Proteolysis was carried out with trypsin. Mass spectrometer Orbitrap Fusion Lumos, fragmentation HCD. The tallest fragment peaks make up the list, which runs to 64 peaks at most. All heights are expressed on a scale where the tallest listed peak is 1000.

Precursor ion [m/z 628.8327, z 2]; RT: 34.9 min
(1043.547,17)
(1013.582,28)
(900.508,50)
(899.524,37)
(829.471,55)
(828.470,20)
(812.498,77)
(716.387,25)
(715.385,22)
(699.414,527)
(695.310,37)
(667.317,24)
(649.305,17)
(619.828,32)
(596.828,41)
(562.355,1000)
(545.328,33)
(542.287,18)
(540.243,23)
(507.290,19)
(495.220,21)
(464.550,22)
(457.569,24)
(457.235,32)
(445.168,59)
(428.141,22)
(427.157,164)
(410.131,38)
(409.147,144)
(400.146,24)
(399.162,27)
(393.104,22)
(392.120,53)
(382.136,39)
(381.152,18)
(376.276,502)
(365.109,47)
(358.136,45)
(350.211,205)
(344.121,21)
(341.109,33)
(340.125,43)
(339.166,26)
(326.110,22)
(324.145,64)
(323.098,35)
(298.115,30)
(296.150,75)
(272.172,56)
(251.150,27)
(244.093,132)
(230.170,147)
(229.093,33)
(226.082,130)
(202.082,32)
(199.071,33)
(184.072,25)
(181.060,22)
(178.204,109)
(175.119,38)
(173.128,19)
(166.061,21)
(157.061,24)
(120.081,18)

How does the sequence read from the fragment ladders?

A precursor at m/z 628.8327 with charge 2+ means a neutral mass of 1255.651 Da.

y ladder, read from the C-terminal end, beginning with water plus a proton (19.018):
y1 376.276: +357.258 = K(+229.16)
y2 562.355: +186.079 = W
y3 699.414: +137.059 = H
y4 812.498: +113.084 = L/I
y5 899.524: +87.026 = S
y6 1013.582: +114.058 = N
Interval from the last y ion to the full peptide (MH+): 243.08 = possibly D + Q, or E + N

Reading the b ions from the N-terminus, with a proton (1.007) as the start:
b2 244.093: +243.086 = possibly D + Q, or E + N, or G + W
b3 358.136: +114.043 = N
b4 445.168: +87.032 = S
b6 695.310: +250.142 = possibly H + L/I
Step from the last b ion to MH+ less water: 543.34 = possibly K(+229.16) + W

Putting the steps together: [243.086]NSLHWK[TMT6plex]. This is not a full sequence. Mass does not tell L from I, so L stands for either.

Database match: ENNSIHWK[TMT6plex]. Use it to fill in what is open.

243.086 = EN (calculated 243.086)
The whole peptide comes to 1255.651 Da, against 1255.651 measured.

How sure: 99%
Marked peaks:
- y1, 376.276
- y2, 562.355
- y3, 699.414
- y4, 812.498
- y5, 899.524
- y6, 1013.582
- y6^2, 507.290
- b2, 244.093
- b3, 358.136
- b4, 445.168
- b6, 695.310
- y2-NH3, 545.328
- b2-H2O, 226.082
- b3-H2O, 340.125
- b3-NH3, 341.109
- b4-H2O, 427.157
- b4-NH3, 428.141
- b5-H2O, 540.243
- a6, 667.317
- p-H2O^2, 619.828
- internal NS-H2O, 184.072
- internal NS, 202.082
- internal NN, 229.093
- internal IH, 251.150
- internal HW-CO, 296.150
- internal HW, 324.145
- cleaved tag, 230.170